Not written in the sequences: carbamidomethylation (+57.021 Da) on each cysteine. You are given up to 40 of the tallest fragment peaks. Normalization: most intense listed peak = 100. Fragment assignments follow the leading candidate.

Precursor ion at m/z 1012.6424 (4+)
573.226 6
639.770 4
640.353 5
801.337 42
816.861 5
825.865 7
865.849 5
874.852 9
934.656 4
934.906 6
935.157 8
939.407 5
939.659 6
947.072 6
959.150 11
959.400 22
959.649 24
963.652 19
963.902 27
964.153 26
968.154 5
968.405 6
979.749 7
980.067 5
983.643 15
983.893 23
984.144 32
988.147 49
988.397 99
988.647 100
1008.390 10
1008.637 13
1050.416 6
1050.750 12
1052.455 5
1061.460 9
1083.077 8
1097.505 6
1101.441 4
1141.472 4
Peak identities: y5+ (640.353) | y12+ (1097.505) | y19++ (874.852) | y32+++ (1083.077) | b5+ (573.226) | b7+ +ID (801.337) | b10+ +PNE (1141.472) | b11++ +H (639.770) | y19-H3PO4++ (825.865) | y19-H2O++ (865.849) | b20-H3PO4++ (1101.441) | p-H3PO4++++ (988.147) | p-NH3++++ (1008.390) | p-H3PO4++++ isotope (988.397) | p-H3PO4++++ 2nd isotope (988.647) | p-NH3++++ isotope (1008.637)
Top hit: DRDADIDPNEHSS(ph)AGKDQST(ph)PGSGGES(ph)GGGGGGDNHITR
Assignment confidence: very weak
Close rivals: DRDADIDPNEHS(ph)SAGKDQST(ph)PGSGGES(ph)GGGGGGDNHITR (very weak); DRDADIDPNEHS(ph)S(ph)AGKDQSTPGSGGES(ph)GGGGGGDNHITR (very weak); DRDADIDPNEHSS(ph)AGKDQST(ph)PGS(ph)GGESGGGGGGDNHITR (very weak)
Measured neutral mass: 4046.540 Da

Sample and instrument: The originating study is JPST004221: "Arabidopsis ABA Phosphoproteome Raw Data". The sample was taken from Arabidopsis thaliana. The study tracks how the Arabidopsis phosphoproteome responds to abscisic acid over time in shoots and roots. Two-week-old wild-type Col-0 seedlings were treated with 50 µM ABA for 0, 15, 30 and 90 min, with three independent biological replicates per condition. Proteolysis: trypsin. Instrument: Q Exactive, HCD.